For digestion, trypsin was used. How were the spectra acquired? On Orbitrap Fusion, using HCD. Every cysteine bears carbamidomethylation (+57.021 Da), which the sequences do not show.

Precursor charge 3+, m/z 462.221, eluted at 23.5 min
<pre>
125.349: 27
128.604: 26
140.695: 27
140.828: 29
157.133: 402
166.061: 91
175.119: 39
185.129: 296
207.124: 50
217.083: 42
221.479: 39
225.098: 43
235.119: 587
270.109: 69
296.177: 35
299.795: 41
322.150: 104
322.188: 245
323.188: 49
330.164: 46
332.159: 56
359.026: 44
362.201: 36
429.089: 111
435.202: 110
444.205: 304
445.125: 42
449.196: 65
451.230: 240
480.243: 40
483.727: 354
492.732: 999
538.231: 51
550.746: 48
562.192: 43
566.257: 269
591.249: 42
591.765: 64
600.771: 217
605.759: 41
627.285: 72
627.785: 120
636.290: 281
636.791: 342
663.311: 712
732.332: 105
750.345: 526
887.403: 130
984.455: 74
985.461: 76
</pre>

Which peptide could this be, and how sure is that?
LATDPHSPN[Deamidated]EFR
Estimated confidence: 99%

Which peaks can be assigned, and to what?
492.732 [y8^2]; 663.311 [y5]; 235.119 [PH internal]; 750.345 [y6]; 157.133 [a2]; 483.727 [y8-18^2]; 636.791 [y11^2+i]; 444.205 [y7^2]; 185.129 [b2]; 636.290 [y11^2]; 566.257 [y4]; 322.188 [y2]; 451.230 [y3]; 600.771 [y10^2]; 887.403 [y7]; 435.202 [y7-18^2]; 732.332 [y6-18]; 322.150 [PHS internal]; 985.461 [y8+i]; 984.455 [y8]; 627.285 [y11-18^2]; 591.765 [y10-18^2]; 332.159 [y5^2]; 207.124 [PH-28 internal]; 225.098 [HS internal]; 217.083 [TD internal]; 480.243 [b5-18]; 175.119 [y1]

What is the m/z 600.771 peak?
Ion y10^2 is the peak at m/z 600.771: the last 10 residues (TDPHSPNEFR), charge 2+.

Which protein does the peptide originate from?
Neutral endopeptidase (pepO, A0A0D8FS07), residues 610 to 621.

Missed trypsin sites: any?
No.

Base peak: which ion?
The peak at m/z 492.732 comes from y8^2, that is, the last 8 residues (PHSPNEFR), charge 2+.